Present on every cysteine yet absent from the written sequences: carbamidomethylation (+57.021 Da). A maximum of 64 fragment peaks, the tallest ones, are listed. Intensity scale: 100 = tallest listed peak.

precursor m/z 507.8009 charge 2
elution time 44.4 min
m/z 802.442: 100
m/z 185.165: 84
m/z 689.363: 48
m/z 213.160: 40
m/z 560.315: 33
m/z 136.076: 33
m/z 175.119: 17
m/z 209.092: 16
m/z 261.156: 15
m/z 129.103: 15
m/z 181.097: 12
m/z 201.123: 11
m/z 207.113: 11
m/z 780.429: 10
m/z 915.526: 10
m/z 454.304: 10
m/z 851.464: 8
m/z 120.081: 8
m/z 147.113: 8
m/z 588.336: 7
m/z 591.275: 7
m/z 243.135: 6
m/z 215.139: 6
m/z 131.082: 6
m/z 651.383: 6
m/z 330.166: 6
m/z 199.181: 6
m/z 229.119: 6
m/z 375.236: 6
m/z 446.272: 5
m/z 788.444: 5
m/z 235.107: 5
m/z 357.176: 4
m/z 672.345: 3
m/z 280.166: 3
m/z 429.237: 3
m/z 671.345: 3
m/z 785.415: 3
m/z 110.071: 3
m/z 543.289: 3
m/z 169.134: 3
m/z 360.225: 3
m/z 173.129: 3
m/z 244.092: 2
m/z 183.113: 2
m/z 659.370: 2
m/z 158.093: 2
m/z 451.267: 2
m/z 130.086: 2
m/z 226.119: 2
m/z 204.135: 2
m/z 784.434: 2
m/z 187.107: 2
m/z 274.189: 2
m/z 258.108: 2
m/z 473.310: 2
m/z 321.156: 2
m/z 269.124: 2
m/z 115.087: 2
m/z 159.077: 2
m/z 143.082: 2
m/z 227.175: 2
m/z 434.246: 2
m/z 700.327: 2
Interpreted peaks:
  175.119 y1
  274.189 y2
  375.236 y3
  446.272 y4
  560.315 y5
  689.363 y6
  802.442 y7
  915.526 y8
  213.160 b2
  158.093 y1-NH3
  543.289 y5-NH3
  671.345 y6-H2O
  784.434 y7-H2O
  785.415 y7-NH3
  185.165 a2
  173.129 int TV-CO
  183.113 int TV-H2O
  199.181 int IL-CO
  201.123 int TV
  215.139 int LE-CO
  227.175 int IL
  243.135 int LE
  244.092 int EN
  357.176 int LEN
Top hit: VILENATVR (confident)
PTMs: none
Theoretical neutral mass: 1013.5869 Da
Precursor mass error: +0.3 ppm
Explained intensity: 63%
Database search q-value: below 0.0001
From protein: Protein kinase domain-containing protein (A0A3Q7EUR6)
Organism: Solanum lycopersicum
Order taken from the database: none

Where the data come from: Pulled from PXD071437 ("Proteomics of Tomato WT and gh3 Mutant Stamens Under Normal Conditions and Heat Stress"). Species of origin: Solanum lycopersicum. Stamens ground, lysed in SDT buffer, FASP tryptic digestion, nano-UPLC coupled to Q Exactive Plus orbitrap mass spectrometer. Recorded for this sample: strain: Micro-Tom; material: stamens from 10 mm floral buds. Proteins were subjected to digestion with trypsin.